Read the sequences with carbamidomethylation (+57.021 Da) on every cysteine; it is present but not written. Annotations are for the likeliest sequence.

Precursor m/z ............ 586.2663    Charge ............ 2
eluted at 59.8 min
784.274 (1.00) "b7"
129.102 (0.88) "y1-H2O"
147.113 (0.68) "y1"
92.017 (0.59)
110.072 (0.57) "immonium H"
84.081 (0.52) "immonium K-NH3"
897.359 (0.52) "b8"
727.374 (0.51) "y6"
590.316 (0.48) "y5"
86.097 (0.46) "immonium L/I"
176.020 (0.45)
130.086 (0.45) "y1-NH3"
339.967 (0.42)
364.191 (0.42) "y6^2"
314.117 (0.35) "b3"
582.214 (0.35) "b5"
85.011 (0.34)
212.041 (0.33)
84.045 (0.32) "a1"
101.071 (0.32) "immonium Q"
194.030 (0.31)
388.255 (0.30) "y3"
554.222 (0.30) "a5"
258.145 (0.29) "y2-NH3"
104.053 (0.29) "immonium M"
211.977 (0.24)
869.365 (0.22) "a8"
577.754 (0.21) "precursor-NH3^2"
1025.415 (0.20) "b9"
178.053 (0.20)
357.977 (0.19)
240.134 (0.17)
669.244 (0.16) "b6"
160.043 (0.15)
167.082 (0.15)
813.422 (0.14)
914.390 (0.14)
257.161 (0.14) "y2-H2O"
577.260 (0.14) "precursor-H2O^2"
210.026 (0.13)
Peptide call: [Gln->pyro-Glu]-QMAMHSDLQK (confidence 0.99)
Chemical formula: C48H78N14O16S2
Precursor mass error: +1.6 ppm
Cleavages seen: 7 of 9
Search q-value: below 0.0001
Taxon: Pseudomonas aeruginosa

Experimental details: The sample was sourced from Pseudomonas aeruginosa PAO1. The study asks how Pseudomonas aeruginosa changes its proteome when it senses siderophores made by other microbes (xenosiderophores). PAO1 was grown under iron starvation with or without different xenosiderophores, and cell lysates were analysed by shotgun proteomics in biological triplicates. Sample conditions: strain: PAO1; material: cell lysate; medium: iron-starvation medium. Cleaved with trypsin. The spectra were recorded on Q Exactive.